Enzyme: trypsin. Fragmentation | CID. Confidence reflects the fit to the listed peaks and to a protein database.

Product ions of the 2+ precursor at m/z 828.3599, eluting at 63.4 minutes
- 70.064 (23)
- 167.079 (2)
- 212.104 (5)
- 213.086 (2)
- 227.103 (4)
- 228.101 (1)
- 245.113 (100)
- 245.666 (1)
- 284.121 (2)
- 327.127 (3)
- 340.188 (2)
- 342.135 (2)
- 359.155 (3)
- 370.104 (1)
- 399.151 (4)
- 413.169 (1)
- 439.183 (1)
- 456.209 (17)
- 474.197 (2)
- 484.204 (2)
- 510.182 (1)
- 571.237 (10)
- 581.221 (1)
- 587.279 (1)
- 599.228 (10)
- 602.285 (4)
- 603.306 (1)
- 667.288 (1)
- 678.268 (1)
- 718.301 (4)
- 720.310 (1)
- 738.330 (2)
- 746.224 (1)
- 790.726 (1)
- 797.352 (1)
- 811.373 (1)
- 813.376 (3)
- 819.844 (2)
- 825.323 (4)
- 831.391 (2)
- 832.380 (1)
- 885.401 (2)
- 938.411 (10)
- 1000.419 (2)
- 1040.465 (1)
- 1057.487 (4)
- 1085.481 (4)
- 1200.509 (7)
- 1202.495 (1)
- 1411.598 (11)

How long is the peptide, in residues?
The peptide is 15 residues long.

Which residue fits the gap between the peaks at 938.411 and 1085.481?
The residue mass of phenylalanine (F) is 147.068, which matches the gap of 147.070.

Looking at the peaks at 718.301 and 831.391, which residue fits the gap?
With a residue mass of 113.084, leucine or isoleucine (L/I) matches the gap of 113.090.

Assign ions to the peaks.
  245.113 y2+
  359.155 y3+
  456.209 y4+
  571.237 y5+
  718.301 y6+
  831.391 y7+
  1057.487 y9+
  484.204 b5+
  599.228 b6+
  825.323 b8+
  938.411 b9+
  1085.481 b10+
  1200.509 b11+
  1411.598 b13+
  227.103 y2-H2O+
  342.135 y3-NH3+
  439.183 y4-NH3+
  813.376 y7-H2O+
  1040.465 y9-NH3+
  581.221 b6-H2O+
  678.268 b7-H2O+
  819.844 p-NH3++
  212.104 internal PN
  213.086 internal DP
  284.121 internal EGP
  327.127 internal DPN
  340.188 internal PEI
  399.151 internal GPED
  413.169 internal EGPE
  474.197 internal FDPN
  602.285 internal PEIFD
  70.064 imm. P

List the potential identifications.
AEGPEDPEIFDPNPE (confidence 99%)

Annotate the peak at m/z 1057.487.
That peak, m/z 1057.487, is y9+: the last 9 residues (PEIFDPNPE), charge 1+.

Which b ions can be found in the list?
b5, b6, b8, b9, b10, b11 and b13.

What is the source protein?
Copper-containing nitrite reductase (aniA, I3R6L2), residues 345 to 359.